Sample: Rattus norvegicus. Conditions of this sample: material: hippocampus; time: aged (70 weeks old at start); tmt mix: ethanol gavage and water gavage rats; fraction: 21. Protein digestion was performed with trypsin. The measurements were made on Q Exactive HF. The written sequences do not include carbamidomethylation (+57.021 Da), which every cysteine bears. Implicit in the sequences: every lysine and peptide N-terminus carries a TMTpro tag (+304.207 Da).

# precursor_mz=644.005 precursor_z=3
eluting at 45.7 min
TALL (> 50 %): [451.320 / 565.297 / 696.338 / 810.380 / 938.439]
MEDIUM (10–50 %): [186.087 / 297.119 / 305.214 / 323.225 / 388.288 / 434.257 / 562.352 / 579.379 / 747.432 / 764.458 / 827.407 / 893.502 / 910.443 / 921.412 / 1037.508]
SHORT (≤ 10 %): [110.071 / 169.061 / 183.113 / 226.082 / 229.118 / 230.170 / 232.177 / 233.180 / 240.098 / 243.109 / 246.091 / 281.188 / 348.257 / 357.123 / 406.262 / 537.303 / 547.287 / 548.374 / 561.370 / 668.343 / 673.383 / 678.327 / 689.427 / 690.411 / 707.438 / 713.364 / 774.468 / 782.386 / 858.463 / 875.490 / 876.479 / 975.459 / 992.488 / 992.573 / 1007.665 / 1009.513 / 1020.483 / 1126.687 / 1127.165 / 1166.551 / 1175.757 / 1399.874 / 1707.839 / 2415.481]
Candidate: EMMNQVEGQQK
Match confidence: firm
PTMs: only the fixed ones; Elemental formula: C68[13C]14H138N18[15N]4O26S2; Theoretical neutral mass: 1928.9945 Da; Matched intensity: 81%; Bond coverage: 10 of 10; Protein: Oxysterol-binding protein (Osbpl10, F1LWM8); Organism: Rattus norvegicus; Precursor neutral mass: 1928.993 Da
Labelled peaks:
186.087: GQ internal
229.118: VE internal
243.109: NQ internal
246.091: MN internal
305.214: intact tag
406.262: a(1)
434.257: b(1)
451.320: y(1)
537.303: a(2)
547.287: b(2)-H2O
561.370: y(2)-H2O
562.352: y(2)-NH3
565.297: b(2)
579.379: y(2)
668.343: a(3)
678.327: b(3)-H2O
689.427: y(3)-H2O
690.411: y(3)-NH3
696.338: b(3)
707.438: y(3)
747.432: y(4)-NH3
764.458: y(4)
782.386: a(4)
810.380: b(4)
875.490: y(5)-H2O
876.479: y(5)-NH3
893.502: y(5)
910.443: a(5)
921.412: b(5)-NH3
938.439: b(5)
992.573: y(6)
1009.513: a(6)
1020.483: b(6)-NH3
1037.508: b(6)
1166.551: b(7)